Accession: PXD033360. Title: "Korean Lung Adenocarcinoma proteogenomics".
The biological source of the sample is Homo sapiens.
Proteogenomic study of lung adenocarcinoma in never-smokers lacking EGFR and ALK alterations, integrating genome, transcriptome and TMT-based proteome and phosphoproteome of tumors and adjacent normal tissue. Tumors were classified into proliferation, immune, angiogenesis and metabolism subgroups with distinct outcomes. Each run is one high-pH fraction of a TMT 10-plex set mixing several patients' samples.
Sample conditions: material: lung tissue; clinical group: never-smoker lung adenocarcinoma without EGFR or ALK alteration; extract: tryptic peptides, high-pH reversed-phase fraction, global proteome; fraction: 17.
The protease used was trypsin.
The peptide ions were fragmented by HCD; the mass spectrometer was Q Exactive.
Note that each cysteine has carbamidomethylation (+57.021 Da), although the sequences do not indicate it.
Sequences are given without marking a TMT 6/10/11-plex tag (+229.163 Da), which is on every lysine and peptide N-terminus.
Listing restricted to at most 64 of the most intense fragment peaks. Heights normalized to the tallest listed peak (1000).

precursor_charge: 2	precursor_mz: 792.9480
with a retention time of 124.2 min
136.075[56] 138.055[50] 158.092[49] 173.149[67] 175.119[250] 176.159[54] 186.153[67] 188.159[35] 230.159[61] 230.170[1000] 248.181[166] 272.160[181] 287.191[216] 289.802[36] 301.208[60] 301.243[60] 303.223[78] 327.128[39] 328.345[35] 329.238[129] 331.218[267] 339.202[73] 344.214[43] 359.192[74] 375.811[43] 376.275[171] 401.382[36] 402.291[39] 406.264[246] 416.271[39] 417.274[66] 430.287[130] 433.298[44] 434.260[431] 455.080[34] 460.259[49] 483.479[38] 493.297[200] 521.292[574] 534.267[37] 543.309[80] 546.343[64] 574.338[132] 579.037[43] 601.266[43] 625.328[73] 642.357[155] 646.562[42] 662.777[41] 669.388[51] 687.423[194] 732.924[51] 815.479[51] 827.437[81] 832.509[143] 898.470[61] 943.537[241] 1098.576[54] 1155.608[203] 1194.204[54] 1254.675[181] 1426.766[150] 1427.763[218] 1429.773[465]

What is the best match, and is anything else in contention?
TVGSLAGQPLQER
How sure: 0.99
Could also be: nothing close

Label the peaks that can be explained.
tag ion = 230.170; b1 = 331.218; y1 = 175.119; b8 = 943.537; y11 = 1155.608; b5 = 687.423; y12 = 1254.675; int(SLA) = 272.160; y5 = 642.357; b4 = 574.338; b2 = 430.287; y7 = 827.437; a1 = 303.223; y5-NH3 = 625.328; int(QPL) = 339.202; a4 = 546.343; y8 = 898.470; y10 = 1098.576; b7 = 815.479; y1-NH3 = 158.092; a2 = 402.291

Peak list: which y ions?
y1, y5, y7, y8, y10, y11 and y12.